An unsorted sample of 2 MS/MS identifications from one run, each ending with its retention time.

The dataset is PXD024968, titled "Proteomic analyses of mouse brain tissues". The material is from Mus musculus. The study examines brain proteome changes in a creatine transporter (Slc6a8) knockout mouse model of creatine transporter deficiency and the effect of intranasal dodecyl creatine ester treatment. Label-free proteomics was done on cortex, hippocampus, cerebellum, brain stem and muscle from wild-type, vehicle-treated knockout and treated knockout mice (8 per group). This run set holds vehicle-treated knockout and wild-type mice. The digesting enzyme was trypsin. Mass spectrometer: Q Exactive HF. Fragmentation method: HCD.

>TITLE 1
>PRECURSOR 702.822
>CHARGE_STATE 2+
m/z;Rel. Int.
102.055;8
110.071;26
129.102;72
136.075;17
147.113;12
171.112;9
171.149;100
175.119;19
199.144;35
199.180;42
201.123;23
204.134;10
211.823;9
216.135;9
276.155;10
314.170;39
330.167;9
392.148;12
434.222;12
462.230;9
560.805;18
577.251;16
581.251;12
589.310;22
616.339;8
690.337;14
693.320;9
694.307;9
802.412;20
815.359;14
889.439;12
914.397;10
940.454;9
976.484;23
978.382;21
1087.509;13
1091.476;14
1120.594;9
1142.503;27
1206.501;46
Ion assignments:
y2+ +KE 276.155
y4+ +AS 434.222
y7+ +AYM[+15.9949] 815.359
y8+ +M[+31.9898] 978.382
y9+ +L 1091.476
y10+ +D 1206.501
b2+ +VV 199.144
b3+ +D 314.170
y8-CH4SO+ 914.397
y10-CH4SO+ 1142.503
a2+ 171.149
parent-NH3++ 694.307
int. SK 216.135
int. DLM[+31.9898] 392.148
imm E 102.055
imm Y 136.075
Peptide: VVDLM[+31.9898]AYM[+15.9949]ASKE
Confidence: 90%
Recorded at 43.2 min

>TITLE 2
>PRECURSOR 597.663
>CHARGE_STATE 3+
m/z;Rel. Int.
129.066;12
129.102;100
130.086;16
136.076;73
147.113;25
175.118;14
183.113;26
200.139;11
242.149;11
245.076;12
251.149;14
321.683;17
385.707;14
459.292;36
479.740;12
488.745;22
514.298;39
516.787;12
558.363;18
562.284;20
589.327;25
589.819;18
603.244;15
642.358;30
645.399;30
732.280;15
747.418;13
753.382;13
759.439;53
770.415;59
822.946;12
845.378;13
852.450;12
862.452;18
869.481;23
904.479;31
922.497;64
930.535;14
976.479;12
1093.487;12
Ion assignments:
y1+ +K 147.113
y5+ 459.292
y6+ +V 558.363
y7+ +S 645.399
y8+ +N 759.439
y9+ +Y 922.497
b5+ 514.298
b6+ +Q 642.358
b6++ 321.683
b7+ +Q 770.415
b7++ 385.707
b8+ +V 869.481
b9++ +Y 516.787
b16++ 822.946
y1-H2O+ 129.102
y1-NH3+ 130.086
y2-H2O+ 200.139
y9-H2O+ 904.479
b7-NH3+ 753.382
b8-NH3+ 852.450
int. GA 129.066
int. GAL 242.149
imm Y 136.076
Peptide: KGQTVQQVYNSVGALAK
Confidence: 99%
Recorded at 45.9 min